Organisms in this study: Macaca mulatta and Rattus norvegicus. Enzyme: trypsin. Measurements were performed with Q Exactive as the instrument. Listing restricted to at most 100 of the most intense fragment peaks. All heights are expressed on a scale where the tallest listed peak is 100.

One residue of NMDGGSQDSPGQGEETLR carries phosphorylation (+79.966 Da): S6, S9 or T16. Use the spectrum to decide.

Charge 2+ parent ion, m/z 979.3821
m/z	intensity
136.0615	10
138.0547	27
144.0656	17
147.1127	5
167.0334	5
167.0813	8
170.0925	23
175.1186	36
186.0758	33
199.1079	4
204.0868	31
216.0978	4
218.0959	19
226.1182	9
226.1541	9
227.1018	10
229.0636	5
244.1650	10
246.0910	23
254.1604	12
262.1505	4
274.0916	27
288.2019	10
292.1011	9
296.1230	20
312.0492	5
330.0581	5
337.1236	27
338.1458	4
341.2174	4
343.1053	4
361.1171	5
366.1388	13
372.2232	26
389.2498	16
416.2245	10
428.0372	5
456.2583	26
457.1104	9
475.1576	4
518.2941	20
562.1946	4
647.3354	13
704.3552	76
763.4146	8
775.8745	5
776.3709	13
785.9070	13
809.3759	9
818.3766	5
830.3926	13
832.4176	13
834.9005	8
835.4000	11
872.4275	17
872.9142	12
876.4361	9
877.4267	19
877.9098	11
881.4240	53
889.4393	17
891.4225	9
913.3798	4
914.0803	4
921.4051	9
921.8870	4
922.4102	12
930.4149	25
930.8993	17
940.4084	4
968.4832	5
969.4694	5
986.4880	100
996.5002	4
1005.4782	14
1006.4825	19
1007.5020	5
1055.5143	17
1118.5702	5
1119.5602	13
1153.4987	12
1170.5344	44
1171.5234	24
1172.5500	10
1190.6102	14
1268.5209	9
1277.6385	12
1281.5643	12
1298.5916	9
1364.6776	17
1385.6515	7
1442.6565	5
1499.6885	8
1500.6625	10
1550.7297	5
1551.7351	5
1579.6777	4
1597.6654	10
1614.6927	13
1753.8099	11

Checked against b6 at 562.1946, y10 at 1153.4987 and y11 at 1268.5209: S9 fits, no fit for S6. Fits S9, not T16: y4 at 518.2941, y6 at 704.3552 and y9 at 986.4880. The modification is located at S9, i.e. NMDGGSQDS[+79.9663]PGQGEETLR.

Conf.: very high
Peak identities:
| m/z | ion |
|---|---|
| 175.1186 | y1 |
| 288.2019 | y2 |
| 389.2498 | y3 |
| 518.2941 | y4 |
| 647.3354 | y5 |
| 704.3552 | y6 |
| 832.4176 | y7 |
| 889.4393 | y8 |
| 986.4880 | y9 |
| 1153.4987 | y10 |
| 1268.5209 | y11 |
| 1597.6654 | y15 |
| 246.0910 | b2 |
| 361.1171 | b3 |
| 475.1576 | b5 |
| 562.1946 | b6 |
| 372.2232 | y3-NH3 |
| 968.4832 | y9-H2O |
| 969.4694 | y9-NH3 |
| 1055.5143 | y10-H3PO4 |
| 1170.5344 | y11-H3PO4 |
| 1298.5916 | y12-H3PO4 |
| 1442.6565 | y14-H3PO4 |
| 1499.6885 | y15-H3PO4 |
| 1614.6927 | y16-H3PO4 |
| 229.0636 | b2-NH3 |
| 343.1053 | b3-H2O |
| 218.0959 | a2 |